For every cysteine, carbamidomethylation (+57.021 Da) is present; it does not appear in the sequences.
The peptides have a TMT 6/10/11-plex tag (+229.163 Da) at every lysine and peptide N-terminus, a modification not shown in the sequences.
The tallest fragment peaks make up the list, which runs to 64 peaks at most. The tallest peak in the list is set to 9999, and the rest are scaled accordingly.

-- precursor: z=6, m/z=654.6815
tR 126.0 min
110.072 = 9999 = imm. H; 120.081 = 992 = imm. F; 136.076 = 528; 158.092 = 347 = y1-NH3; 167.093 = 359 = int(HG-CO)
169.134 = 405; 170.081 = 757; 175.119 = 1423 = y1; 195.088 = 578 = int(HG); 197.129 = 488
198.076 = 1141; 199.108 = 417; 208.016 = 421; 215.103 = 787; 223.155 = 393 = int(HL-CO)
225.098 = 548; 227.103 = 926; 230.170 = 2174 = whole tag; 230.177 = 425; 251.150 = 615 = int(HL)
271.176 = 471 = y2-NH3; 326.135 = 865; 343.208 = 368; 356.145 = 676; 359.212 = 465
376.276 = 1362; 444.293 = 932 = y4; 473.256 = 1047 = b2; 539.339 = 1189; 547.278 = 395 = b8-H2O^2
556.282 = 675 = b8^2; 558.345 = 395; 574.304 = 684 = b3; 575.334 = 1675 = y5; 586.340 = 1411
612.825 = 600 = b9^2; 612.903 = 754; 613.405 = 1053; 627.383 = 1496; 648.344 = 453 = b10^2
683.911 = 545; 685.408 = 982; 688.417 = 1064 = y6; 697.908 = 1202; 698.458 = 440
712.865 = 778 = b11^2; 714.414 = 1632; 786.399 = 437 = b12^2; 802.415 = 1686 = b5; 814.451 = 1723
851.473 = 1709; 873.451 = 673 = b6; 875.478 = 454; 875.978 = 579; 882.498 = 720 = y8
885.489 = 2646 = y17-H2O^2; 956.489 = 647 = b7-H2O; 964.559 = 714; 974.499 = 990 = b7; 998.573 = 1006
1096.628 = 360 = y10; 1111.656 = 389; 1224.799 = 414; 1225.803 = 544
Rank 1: NETLDATHLAEFHQIEGVVADHGLTLGHLMGVLR [90%]
Modified residues: only the fixed ones | Calculated mass: 3922.0362 Da | Mass error: +2.3 ppm | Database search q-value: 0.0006 | Taxon: Homo sapiens | Neutral mass: 3922.045 Da | Order not shown by the fragments: N1-E2, L4-D5, H13-L24, T25-L26, G27-H28, G31-L33

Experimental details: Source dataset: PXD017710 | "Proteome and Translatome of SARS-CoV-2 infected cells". The sample derives from Homo sapiens. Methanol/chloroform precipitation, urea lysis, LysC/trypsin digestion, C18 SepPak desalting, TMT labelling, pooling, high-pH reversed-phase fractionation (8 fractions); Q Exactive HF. Experimental condition: run type: fraction series; material: cells; fraction: 6. The peptides result from digestion with trypsin. MS/MS on Q Exactive HF, fragmentation by HCD.